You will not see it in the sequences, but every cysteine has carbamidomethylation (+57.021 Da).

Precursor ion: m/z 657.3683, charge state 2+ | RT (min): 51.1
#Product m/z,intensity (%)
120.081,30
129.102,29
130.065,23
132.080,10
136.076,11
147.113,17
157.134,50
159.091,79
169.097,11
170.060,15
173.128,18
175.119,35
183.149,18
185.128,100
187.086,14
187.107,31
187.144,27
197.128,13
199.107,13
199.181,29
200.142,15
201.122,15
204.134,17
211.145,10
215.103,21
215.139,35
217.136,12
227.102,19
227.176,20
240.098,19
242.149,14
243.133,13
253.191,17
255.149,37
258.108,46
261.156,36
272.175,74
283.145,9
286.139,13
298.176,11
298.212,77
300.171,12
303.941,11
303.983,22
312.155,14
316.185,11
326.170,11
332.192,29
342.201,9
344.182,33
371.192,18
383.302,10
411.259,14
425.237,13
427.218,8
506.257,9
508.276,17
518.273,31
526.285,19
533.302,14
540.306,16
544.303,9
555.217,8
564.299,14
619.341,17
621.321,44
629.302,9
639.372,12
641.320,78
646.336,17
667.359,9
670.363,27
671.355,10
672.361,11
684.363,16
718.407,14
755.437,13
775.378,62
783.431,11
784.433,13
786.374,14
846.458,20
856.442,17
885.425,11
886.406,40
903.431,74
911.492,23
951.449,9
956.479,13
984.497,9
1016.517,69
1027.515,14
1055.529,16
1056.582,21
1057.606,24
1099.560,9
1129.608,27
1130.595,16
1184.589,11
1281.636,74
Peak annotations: 147.11 (y_1) | 204.13 (y_2) | 261.16 (y_3) | 332.19 (y_4) | 518.27 (y_5) | 646.34 (y_6) | 775.38 (y_7) | 903.43 (y_8) | 1016.52 (y_9) | 1129.61 (y_10) | 185.13 (b_2) | 298.21 (b_3) | 129.10 (y_1-H2O) | 187.11 (y_2-NH3) | 629.30 (y_6-NH3) | 885.43 (y_8-H2O) | 886.41 (y_8-NH3) | 157.13 (a_2) | 371.19 (int LQE) | 159.09 (Imm-W)
Sequence: LALLQEQWAGGK
P(correct): 99%
Mods: none
Chemical formula: C60H96N16O17
Mass error: +6.2 ppm
Matched intensity: 35%
Cleavages seen: 10 of 11
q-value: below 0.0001
Taxon: Homo sapiens
Likely also present: WLSTSIPEAQWHSSLAR/3 at m/z 657.01, with 175.12 (y_1) | 300.17 (b_2) | 533.30 (y_5) | 670.36 (y_6) | 856.44 (y_7) | 984.50 (y_8) | 1281.64 (y_11)

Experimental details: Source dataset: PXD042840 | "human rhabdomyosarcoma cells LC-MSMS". Sample origin: Homo sapiens. Sample conditions: strain: RD cell line; EV-A71 strain H; material: cells; medium: DMEM with 2% FBS; treatment: EV-A71 infection + vehicle (PBS); dose: MOI 0.01; time: 24 h. The proteins were cleaved with trypsin. For these measurements the instrument was Q Exactive HF and fragmentation was done by HCD.